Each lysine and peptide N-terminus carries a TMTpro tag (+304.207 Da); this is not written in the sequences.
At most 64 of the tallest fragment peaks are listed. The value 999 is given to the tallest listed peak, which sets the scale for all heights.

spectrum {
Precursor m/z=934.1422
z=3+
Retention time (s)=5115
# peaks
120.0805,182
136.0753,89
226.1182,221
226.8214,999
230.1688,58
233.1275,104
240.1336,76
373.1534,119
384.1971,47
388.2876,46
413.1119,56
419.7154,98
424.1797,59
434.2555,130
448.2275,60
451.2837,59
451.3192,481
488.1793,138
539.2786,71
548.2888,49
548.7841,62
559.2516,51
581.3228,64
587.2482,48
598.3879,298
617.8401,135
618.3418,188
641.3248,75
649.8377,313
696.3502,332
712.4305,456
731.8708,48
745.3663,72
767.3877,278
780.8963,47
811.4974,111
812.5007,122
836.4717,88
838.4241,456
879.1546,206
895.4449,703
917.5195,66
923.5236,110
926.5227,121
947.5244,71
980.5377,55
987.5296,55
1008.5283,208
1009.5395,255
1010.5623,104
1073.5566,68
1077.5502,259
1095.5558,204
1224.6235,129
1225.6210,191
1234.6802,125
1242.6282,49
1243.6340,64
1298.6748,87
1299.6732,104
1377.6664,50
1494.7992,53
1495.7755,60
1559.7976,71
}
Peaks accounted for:
120.0805 F immonium
136.0753 Y immonium
226.1182 PQ internal
373.1534 PQM[+15.9949] internal
434.2555 b(1)
451.3192 y(1)
488.1793 PQM[+15.9949]D internal
581.3228 b(2)
587.2482 PQM[+15.9949]DV internal
598.3879 y(2)
617.8401 y(8)-CH4SO++
618.3418 y(8)-CH4SO++ isotope
641.3248 y(8)-NH3++
649.8377 y(8)++
696.3502 b(3)
712.4305 y(3)
767.3877 b(4)
811.4974 y(4)
838.4241 b(5)
895.4449 b(6)
926.5227 y(5)
980.5377 a(7)
1008.5283 b(7)
1009.5395 b(7) isotope
1073.5566 y(6)
1077.5502 b(8)-H2O
1095.5558 b(8)
1224.6235 b(9)-H2O
1225.6210 b(9)-H2O isotope
1242.6282 b(9)
1243.6340 b(9) isotope
1298.6748 y(8)
1299.6732 y(8) isotope
Candidate sequences:
1. EFDAAGISFPYPQM[+15.9949]DVNFK 99%
Elemental formula: C117[13C]14H192N24[15N]4O37S
Intensity explained: 67%
Backbone bonds with an ion: 16 of 18
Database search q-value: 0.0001
Order not fixed by the main ion series: P10-Y11, P12-Q13

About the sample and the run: enzyme=trypsin. Instrument used: Orbitrap Fusion Lumos.